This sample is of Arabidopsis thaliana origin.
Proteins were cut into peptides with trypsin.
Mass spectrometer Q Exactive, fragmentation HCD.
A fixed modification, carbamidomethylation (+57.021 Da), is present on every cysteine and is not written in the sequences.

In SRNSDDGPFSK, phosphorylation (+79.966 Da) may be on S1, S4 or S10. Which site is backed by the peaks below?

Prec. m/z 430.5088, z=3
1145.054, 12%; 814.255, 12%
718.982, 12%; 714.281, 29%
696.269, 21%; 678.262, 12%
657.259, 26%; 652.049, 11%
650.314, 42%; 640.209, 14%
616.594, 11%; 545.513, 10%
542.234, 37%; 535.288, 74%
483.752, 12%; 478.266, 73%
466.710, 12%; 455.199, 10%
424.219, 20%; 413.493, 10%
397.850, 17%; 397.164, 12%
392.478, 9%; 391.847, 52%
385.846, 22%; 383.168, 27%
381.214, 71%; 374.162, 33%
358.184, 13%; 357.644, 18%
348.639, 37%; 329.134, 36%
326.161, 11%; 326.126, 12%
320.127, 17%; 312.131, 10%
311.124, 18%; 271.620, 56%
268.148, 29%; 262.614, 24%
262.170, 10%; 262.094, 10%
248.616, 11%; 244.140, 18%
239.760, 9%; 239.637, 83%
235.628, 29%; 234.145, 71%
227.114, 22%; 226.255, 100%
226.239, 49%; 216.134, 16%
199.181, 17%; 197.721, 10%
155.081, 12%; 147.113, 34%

Modified at S4: SRNS[Phospho]DDGPFSK. b2 at 244.140 and b3 at 358.184: consistent with S4, not with S1. Fits S4, not S10: y4++ at 239.637, y4 at 478.266 and y5 at 535.288.

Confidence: high
Peak annotations:
147.113	y1
155.081	GP internal
216.134	y2-H2O
227.114	b2-NH3
234.145	y2
239.637	y4++
244.140	b2
268.148	y5++
271.620	b5-H3PO4++
329.134	b6-H3PO4++
357.644	b7-H3PO4++
358.184	b3
381.214	y3
397.850	prec-H3PO4+++
478.266	y4
535.288	y5
542.234	b5-H3PO4
640.209	b5
650.314	y6
657.259	b6-H3PO4
714.281	b7-H3PO4